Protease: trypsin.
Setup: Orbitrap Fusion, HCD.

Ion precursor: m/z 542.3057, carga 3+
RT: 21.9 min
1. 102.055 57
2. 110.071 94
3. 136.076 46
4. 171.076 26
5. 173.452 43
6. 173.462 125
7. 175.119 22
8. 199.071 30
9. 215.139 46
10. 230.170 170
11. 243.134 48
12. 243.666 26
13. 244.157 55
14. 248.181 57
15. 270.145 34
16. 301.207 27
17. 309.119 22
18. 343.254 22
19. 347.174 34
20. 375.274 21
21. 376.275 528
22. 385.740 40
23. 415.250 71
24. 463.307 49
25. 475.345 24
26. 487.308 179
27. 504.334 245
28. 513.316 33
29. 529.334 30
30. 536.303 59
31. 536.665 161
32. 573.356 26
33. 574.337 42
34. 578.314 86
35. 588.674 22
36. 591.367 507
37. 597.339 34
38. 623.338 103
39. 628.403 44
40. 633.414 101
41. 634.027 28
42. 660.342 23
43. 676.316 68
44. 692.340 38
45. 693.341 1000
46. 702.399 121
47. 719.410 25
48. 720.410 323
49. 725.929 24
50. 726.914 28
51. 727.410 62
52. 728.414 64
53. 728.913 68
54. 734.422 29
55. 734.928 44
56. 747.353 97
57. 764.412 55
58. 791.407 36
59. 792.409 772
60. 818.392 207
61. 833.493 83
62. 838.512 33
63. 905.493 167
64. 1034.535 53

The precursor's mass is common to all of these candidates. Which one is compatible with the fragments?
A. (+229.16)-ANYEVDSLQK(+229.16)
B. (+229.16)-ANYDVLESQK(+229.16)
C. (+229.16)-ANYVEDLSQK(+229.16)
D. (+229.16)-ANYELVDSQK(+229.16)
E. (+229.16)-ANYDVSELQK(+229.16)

B

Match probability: 99%
Interpreted peaks: 102.055 = imm. E, 136.076 = imm. Y, 215.139 = internal LE-CO, 230.170 = cleaved tag, 243.134 = internal LE, 244.157 = y2-NH3++, 301.207 = b1, 376.275 = y1, 415.250 = b2, 487.308 = y2-NH3, 504.334 = y2, 536.303 = precursor-H2O+++, 573.356 = y3-H2O, 574.337 = y3-NH3, 578.314 = b3, 591.367 = y3, 676.316 = b4-NH3, 693.341 = b4, 702.399 = y4-H2O, 720.410 = y4, 764.412 = a5, 792.409 = b5, 833.493 = y5, 905.493 = b6, 1034.535 = b7